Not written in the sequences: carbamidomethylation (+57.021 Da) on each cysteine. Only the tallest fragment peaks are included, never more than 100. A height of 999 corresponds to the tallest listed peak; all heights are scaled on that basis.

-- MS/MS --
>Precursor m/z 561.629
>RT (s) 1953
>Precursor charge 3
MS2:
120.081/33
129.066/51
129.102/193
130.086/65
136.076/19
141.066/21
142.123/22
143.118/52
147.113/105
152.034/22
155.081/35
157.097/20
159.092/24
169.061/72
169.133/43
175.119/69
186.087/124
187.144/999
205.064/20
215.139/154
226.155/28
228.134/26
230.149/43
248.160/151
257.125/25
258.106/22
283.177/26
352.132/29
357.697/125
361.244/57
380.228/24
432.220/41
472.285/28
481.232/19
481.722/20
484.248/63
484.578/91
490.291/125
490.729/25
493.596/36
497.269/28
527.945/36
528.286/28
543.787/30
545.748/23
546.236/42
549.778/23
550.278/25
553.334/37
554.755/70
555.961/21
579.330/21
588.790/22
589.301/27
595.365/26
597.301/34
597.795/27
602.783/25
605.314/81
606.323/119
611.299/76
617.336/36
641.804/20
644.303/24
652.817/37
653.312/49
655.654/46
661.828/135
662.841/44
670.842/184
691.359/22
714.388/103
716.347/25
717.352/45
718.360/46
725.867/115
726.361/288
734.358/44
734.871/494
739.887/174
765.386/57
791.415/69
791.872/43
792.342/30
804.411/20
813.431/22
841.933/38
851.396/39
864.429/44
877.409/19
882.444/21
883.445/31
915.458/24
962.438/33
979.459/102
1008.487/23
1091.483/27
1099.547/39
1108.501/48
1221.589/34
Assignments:
187.144 → a2
734.871 → y12++
726.361 → y12-NH3++
129.102 → y1-H2O
670.842 → y11++
215.139 → b2
248.160 → y2
490.291 → y4
606.323 → y10++
725.867 → y12-H2O++
147.113 → y1
605.314 → y5
791.415 → y13++
130.086 → y1-NH3
361.244 → y3
653.312 → b11-NH3++
718.360 → b12++
734.358 → y6
230.149 → y2-H2O
841.933 → precursor++
652.817 → b11-H2O++
527.945 → y13+++
597.301 → b10++
716.347 → y6-H2O
550.278 → y9++ 13C
549.778 → y9++
588.790 → b10-NH3++
258.106 → int(QE)
Plausible peptides:
* TLQELRAHEN[+0.9840]EITK (confidence 99%)
PTMs: deamidation on N10
Molecular formula: C71H119N21O26
Theoretical neutral mass: 1681.8635 Da
Cleavages seen: 11 of 13
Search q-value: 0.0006
Source protein: Decorin (DCN, P07585)
Protein positions: 151-164
Protein's organism: Homo sapiens
Order not shown by the fragments: R6-H8

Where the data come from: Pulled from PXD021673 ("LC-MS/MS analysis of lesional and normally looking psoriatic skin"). The sample analysed here came from Homo sapiens. enzyme=trypsin. Mass spectrometer Q Exactive, fragmentation HCD.